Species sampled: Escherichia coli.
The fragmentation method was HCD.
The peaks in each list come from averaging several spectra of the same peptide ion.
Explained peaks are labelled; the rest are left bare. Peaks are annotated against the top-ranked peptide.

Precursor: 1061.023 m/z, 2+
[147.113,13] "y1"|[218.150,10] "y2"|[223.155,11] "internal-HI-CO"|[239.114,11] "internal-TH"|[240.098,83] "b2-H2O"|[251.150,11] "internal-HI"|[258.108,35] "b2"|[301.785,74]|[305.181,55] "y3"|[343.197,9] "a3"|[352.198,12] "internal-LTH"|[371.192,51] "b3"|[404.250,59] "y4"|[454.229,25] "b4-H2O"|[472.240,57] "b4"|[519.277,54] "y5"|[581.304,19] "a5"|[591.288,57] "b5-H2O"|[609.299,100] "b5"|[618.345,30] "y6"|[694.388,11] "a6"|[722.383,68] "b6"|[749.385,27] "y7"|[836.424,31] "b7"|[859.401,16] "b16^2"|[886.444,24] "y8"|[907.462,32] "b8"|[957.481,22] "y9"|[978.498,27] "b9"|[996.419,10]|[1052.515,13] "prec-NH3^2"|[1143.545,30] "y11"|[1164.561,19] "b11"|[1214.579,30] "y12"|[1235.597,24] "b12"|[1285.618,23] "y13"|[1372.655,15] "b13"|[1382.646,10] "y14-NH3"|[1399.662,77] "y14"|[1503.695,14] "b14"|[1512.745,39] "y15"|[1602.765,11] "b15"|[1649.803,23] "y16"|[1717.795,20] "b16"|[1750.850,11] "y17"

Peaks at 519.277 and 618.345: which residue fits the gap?
Gap 99.068: valine (V), residue mass 99.068.

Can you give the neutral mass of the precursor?
Applying (m/z − 1.00728) × 2 yields 2120.031 Da.

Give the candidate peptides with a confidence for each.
{"[Acetyl]-SQLTHINAAGEAHMVDVSAK": "99%"}

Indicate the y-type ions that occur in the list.
y1, y2, y3, y4, y5, y6, y7, y8, y9, y11, y12, y13, y14, y15, y16 and y17.